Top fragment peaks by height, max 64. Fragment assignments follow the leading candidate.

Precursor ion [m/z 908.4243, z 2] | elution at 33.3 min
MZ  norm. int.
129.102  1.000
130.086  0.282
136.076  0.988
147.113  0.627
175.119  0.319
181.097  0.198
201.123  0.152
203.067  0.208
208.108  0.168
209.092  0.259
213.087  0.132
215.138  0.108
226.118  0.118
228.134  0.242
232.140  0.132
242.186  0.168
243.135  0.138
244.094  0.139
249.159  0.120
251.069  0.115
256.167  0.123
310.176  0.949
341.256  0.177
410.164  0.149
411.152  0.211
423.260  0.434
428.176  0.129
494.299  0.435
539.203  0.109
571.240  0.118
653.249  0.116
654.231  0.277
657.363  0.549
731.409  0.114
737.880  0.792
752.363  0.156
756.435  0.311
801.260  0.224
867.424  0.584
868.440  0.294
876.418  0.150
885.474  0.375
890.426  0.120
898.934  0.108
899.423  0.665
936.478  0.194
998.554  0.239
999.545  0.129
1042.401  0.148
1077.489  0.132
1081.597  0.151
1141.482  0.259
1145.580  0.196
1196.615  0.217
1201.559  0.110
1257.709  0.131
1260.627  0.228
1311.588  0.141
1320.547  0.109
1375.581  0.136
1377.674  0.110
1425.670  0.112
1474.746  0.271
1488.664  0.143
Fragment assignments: y1-H2O = 129.10, y1-NH3 = 130.09, Y immonium = 136.08, y1 = 147.11, int. SD = 203.07, b2-H2O = 208.11, b2-NH3 = 209.09, int. LE-CO = 215.14, b2 = 226.12, int. LE = 243.14, int. DQ = 244.09, y2 = 310.18, b4-H2O = 410.16, b4-NH3 = 411.15, y3 = 423.26, b4 = 428.18, y4 = 494.30, b5-NH3 = 539.20, b6-H2O = 653.25, b6-NH3 = 654.23, y5 = 657.36, y12^2 = 752.36, y6 = 756.44, b7-NH3 = 801.26, y7-NH3 = 868.44, y7 = 885.47, parent-H2O^2 = 899.42, y8 = 998.55, b9-H2O = 1042.40, y9-CH4SO = 1081.60, b10-H2O = 1141.48, y9 = 1145.58, y10-CH4SO = 1196.62, y10 = 1260.63, b12-H2O = 1375.58, b13-H2O = 1488.66
Suggested sequence: QPSDQDM[Oxidation]LEVYALYK
P(correct): 99%
Alternative assignments: n/a
Elemental formula: C80H122N18O28S; Theoretical neutral mass: 1814.8397 Da; Backbone bonds with an ion: 13 of 14; Source protein: ACB domain-containing protein (PMEA_00011354, A0AAU9WT36); Location: 13-27; Order not fixed by the main ion series: Q1-P2

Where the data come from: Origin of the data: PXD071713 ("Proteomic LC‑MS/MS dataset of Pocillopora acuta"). Sampled organism(s): Pocillopora acuta. Experimental condition: material: whole larvae (pool of 10); time: planula larva. Cleaved with trypsin. Data were collected with HCD fragmentation on Q Exactive HF.